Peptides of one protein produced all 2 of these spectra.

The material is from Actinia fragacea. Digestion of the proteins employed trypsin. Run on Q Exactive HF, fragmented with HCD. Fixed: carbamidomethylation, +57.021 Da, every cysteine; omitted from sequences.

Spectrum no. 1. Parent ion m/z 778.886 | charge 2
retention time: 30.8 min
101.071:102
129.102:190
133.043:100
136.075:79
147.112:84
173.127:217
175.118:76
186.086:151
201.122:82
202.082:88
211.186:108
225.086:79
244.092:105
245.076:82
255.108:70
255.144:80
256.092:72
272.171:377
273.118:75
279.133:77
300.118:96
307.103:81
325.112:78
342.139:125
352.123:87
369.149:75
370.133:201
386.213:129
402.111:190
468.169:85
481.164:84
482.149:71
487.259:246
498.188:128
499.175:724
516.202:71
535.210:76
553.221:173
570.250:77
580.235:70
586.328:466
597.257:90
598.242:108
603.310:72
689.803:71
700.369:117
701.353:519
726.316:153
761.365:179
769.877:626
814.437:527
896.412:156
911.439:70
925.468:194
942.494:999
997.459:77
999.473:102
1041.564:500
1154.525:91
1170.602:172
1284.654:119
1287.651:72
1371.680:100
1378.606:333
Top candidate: QGSNEVQLDVTNPR
Reliability: 99%
Interpreted peaks:
101.071 a1
173.127 int(VT-CO)
175.118 y1
186.086 b2
201.122 int(VT)
202.082 int(SN)
244.092 int(NE)
255.108 b3-H2O
255.144 y2-NH3
256.092 b3-NH3
272.171 y2
273.118 b3
369.149 b4-H2O
370.133 b4-NH3
386.213 y3
487.259 y4
498.188 b5-H2O
499.175 b5-NH3
516.202 b5
586.328 y5
597.257 b6-H2O
598.242 b6-NH3
701.353 y6
769.877 parent-H2O^2+
814.437 y7
925.468 y8-NH3
942.494 y8
1041.564 y9
1154.525 b11-NH3
1170.602 y10
1284.654 y11
1371.680 y12

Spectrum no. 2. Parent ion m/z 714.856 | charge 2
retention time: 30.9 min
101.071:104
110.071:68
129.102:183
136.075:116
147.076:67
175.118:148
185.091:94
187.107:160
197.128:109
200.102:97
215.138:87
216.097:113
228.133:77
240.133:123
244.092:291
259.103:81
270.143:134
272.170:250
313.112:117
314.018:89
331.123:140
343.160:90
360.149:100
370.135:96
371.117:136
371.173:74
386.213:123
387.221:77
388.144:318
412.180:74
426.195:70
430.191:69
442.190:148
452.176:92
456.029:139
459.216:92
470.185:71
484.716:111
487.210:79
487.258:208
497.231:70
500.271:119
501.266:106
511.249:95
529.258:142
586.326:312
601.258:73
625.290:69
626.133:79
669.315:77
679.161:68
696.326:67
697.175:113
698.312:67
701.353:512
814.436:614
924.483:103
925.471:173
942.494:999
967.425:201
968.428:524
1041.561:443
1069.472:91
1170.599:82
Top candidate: GSNEVQLDVTNPR
Reliability: 99%
Interpreted peaks:
101.071 immonium Q
175.118 y1
216.097 int(TN)
228.133 int(VQ)
244.092 int(NE)
259.103 b3
272.170 y2
313.112 int(SNE-H2O)
331.123 int(SNE)
343.160 int(NEV)
360.149 a4
370.135 b4-H2O
371.117 b4-NH3
386.213 y3
388.144 b4
430.191 int(SNEV)
459.216 a5
470.185 b5-NH3
487.210 b5
487.258 y4
586.326 y5
701.353 y6
814.436 y7
924.483 y8-H2O
925.471 y8-NH3
942.494 y8
1041.561 y9
1170.599 y10

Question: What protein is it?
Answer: Fasciclin-2-like isoform X1 (LOC116302270, A0A6P8ILU3, Actinia tenebrosa).

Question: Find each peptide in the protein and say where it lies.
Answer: QGSNEVQLDVTNPR (255-268), GSNEVQLDVTNPR (256-268).

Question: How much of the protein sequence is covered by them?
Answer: 2% of the protein: 14 of 831 residues.